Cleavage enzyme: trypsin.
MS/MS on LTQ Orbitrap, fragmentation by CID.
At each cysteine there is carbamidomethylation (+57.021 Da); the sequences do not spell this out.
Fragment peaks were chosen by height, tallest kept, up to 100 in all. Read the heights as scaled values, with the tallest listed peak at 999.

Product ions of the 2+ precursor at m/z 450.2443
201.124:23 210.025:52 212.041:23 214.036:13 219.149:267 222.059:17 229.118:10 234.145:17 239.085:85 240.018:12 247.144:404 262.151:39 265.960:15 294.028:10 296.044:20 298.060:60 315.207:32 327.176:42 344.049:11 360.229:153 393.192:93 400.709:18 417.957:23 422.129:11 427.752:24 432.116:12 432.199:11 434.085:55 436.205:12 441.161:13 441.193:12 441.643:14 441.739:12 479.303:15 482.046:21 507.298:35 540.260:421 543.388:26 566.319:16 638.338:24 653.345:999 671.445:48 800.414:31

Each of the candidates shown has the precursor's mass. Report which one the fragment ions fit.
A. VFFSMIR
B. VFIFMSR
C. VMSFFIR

(B)
b and y ions matched to peaks: 5 for A, 11 for B and 2 for C.

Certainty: 0.99
Assignments: 219.149 [a_2], 247.144 [b_2], 262.151 [y_2], 327.176 [y_5²⁺], 360.229 [b_3], 393.192 [y_3], 400.709 [y_6²⁺], 479.303 [a_4], 507.298 [b_4], 540.260 [y_4], 638.338 [b_5], 653.345 [y_5], 800.414 [y_6]